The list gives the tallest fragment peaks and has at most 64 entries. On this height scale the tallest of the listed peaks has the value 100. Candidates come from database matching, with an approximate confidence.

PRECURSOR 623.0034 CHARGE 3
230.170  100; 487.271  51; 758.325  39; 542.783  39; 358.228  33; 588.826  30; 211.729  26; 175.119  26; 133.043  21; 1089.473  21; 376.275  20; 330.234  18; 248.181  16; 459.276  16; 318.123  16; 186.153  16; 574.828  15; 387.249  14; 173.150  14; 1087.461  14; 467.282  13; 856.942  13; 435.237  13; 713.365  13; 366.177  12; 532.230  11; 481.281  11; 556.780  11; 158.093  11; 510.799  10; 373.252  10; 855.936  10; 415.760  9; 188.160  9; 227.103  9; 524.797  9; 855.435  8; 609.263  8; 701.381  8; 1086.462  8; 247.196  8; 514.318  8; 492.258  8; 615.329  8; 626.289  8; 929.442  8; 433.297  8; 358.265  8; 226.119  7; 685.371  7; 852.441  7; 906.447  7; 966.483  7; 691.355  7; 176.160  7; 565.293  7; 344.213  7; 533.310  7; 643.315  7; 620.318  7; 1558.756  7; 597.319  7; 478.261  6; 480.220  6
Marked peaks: 175.119 y(1); 620.318 y(5); 691.355 y(6); 906.447 y(8); 387.249 b(3)^2; 415.760 b(4)^2; 481.281 b(5)^2; 524.797 b(6)^2; 588.826 b(7)^2; 158.093 y(1)-NH3; 318.123 y(2)-NH3; 701.381 b(10)-H2O^2; 133.043 immonium C(cam); 230.170 tag ion
Peptide call: (+229.16)-K(+229.16)GEGMSQAATIC(+57.02)R
Match probability: 99%
Mods: a TMT 6/10/11-plex tag on the N-terminus, a TMT 6/10/11-plex tag on K1 and carbamidomethylation on C12
Chemical formula: C71[13C]8H137N21[15N]2O24S2
Theoretical neutral mass: 1865.9857 Da
Share of listed intensity explained: 30%
Cleavages seen: 7 of 12
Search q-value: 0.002
Protein match: Fumarylacetoacetase (Fah, P35505)
Residues: 304-316
Neutral mass: 1865.988 Da
Termini: one end was not made by the enzyme

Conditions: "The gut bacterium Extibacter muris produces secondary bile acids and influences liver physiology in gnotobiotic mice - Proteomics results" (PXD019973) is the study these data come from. The origin of the sample is Mus musculus. Sample details: material: liver. The digest was prepared with trypsin. Data were collected on Q Exactive HF.